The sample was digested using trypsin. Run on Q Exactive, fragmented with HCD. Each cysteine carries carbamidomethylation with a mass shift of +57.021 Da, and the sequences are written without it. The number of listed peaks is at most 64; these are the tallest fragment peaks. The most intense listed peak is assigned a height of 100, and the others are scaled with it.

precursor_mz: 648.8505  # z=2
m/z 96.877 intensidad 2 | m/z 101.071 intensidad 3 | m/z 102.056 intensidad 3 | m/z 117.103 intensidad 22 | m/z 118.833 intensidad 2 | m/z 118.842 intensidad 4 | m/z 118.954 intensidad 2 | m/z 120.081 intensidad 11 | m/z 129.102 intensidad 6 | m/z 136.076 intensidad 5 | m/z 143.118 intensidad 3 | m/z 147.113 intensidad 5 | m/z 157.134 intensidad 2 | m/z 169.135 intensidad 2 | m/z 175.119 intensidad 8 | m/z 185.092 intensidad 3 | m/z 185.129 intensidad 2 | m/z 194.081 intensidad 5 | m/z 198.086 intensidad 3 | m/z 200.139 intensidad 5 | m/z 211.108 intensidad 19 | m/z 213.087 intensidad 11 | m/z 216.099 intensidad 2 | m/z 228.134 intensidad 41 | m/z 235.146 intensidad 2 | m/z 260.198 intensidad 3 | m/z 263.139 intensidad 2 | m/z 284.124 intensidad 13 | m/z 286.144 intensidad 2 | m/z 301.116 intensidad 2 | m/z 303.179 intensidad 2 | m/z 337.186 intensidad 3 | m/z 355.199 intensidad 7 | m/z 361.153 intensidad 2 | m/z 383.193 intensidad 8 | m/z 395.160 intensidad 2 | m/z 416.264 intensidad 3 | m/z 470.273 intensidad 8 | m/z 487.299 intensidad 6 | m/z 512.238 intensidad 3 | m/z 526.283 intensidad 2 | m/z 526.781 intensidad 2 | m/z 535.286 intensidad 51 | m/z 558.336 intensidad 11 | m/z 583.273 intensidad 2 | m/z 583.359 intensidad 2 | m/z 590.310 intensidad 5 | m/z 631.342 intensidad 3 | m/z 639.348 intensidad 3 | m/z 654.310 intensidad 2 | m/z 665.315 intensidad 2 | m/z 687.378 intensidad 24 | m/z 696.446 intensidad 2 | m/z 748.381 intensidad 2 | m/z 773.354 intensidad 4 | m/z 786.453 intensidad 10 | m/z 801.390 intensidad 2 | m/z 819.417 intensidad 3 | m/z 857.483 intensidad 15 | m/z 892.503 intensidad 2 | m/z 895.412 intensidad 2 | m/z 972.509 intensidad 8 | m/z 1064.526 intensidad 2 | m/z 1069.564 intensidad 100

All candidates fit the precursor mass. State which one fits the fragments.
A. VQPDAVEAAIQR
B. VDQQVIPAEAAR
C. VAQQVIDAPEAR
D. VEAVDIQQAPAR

Option A. Looking at matched b and y ions, we get 12 for A, 1 for B, 1 for C and 1 for D.

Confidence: 99%
Ion assignments: 1069.564 y10 | 535.286 y10^2 | 228.134 b2 | 687.378 y6 | 211.108 b2-NH3 | 857.483 y8 | 284.124 int. PDA | 558.336 y5 | 213.087 int. PD | 786.453 y7 | 972.509 y9 | 383.193 int. PDAV | 175.119 y1 | 470.273 y4-NH3 | 487.299 y4 | 590.310 y11-H2O^2 | 200.139 a2 | 101.071 imm. Q | 185.092 int. PD-CO | 512.238 int. PDAVE | 416.264 y3 | 102.056 imm. E | 157.134 int. AI-CO | 583.273 int. PDAVEA | 526.781 y10-H2O^2 isotope | 526.283 y10-H2O^2 | 303.179 y2 | 185.129 int. AI